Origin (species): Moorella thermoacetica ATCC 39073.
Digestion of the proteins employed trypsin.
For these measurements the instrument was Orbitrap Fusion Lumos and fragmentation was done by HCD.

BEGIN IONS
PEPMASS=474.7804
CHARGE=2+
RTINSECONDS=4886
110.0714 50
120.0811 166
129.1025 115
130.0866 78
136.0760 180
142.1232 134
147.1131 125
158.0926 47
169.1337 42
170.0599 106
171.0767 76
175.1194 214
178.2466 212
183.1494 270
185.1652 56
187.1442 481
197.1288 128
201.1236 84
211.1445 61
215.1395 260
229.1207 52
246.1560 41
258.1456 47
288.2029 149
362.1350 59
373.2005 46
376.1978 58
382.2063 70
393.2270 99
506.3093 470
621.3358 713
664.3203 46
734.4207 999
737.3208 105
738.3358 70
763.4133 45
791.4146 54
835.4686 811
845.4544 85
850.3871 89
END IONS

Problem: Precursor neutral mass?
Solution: The value is 947.546 Da, the product of (m/z − 1.00728) and 2.

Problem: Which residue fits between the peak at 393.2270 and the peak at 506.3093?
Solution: The separation is 113.0823, consistent with leucine or isoleucine (L/I) at residue mass 113.0841.

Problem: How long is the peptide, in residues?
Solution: It has 8 residues.

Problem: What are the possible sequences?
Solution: ITIDLFAR
Certainty: confident

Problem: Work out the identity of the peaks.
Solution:
* 120.08 = F immonium
* 158.09 = y1-17
* 175.12 = y1
* 187.14 = a2
* 197.13 = b2-18
* 201.12 = int(ID-28)
* 215.14 = b2
* 229.12 = int(ID)
* 246.16 = y2
* 376.20 = y3-17
* 393.23 = y3
* 506.31 = y4
* 621.34 = y5
* 734.42 = y6
* 835.47 = y7

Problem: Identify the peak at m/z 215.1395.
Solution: The m/z 215.1395 peak is b2, meaning the first 2 residues (IT), charge 1+.

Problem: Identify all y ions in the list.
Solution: y1, y2, y3, y4, y5, y6 and y7.

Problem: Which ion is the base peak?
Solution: The ion at m/z 734.4207 is y6, corresponding to the last 6 residues (IDLFAR), charge 1+.